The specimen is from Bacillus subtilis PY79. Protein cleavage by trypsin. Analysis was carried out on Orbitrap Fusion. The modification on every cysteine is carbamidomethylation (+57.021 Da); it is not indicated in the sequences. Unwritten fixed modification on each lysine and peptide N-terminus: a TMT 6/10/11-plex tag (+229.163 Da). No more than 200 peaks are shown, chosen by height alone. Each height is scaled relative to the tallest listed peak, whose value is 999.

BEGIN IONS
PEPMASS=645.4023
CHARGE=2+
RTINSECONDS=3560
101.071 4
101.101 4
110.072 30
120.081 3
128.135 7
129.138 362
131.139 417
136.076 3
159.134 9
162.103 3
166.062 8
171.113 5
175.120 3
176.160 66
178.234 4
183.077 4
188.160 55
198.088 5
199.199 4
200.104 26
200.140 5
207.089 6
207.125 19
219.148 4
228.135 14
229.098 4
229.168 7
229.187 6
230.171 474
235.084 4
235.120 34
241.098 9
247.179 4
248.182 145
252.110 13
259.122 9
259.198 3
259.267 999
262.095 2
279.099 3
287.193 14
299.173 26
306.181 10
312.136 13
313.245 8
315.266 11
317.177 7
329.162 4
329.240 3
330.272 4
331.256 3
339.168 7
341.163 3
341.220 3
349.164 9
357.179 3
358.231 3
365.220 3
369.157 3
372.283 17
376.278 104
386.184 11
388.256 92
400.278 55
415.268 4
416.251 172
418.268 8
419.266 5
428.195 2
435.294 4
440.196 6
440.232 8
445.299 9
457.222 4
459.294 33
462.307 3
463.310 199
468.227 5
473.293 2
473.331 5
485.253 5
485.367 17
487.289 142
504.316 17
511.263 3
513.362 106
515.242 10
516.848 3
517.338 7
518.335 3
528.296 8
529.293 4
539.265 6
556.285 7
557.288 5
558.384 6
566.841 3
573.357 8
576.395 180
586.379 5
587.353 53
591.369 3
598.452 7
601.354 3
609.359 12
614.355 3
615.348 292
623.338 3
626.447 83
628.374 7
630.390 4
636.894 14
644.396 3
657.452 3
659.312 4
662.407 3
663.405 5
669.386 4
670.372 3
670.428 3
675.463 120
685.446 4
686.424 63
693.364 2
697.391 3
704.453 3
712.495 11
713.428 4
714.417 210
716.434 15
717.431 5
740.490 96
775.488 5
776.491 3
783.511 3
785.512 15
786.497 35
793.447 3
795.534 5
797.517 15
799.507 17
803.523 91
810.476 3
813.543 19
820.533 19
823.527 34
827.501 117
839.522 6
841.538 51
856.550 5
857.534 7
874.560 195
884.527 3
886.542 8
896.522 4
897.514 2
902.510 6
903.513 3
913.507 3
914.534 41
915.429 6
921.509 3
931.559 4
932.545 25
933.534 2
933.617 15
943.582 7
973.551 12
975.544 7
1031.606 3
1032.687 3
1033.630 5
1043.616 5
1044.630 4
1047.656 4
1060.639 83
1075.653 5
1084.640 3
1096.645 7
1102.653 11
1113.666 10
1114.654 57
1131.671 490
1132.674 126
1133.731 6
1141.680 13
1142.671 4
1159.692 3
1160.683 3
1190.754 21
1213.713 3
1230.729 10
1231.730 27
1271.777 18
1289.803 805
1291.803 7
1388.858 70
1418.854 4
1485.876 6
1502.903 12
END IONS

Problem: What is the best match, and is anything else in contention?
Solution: WAQVISK - 99%

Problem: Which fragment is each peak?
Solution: 376.278: y1, 463.310: y2, 576.395: y3, 675.463: y4, 803.523: y5, 874.560: y6, 416.251: b1, 487.289: b2, 615.348: b3, 714.417: b4, 827.501: b5, 914.534: b6, 445.299: y2-18, 558.384: y3-18, 657.452: y4-18, 785.512: y5-18, 786.497: y5-17, 856.550: y6-18, 857.534: y6-17, 697.391: b4-17, 810.476: b5-17, 896.522: b6-18, 897.514: b6-17, 388.256: a1, 459.294: a2, 587.353: a3, 686.424: a4, 799.507: a5, 886.542: a6, 636.894: precursor-17^2+, 1289.803: precursor, 299.173: int AQV, 341.220: int QVI, 101.071: immonium Q, 230.171: whole tag, 128.135: reporter ion, 129.138: reporter ion, 131.139: reporter ion

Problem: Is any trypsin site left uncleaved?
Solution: Zero missed sites.

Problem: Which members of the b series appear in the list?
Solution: b1, b2, b3, b4, b5 and b6.

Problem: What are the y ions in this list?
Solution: y1, y2, y3, y4, y5 and y6.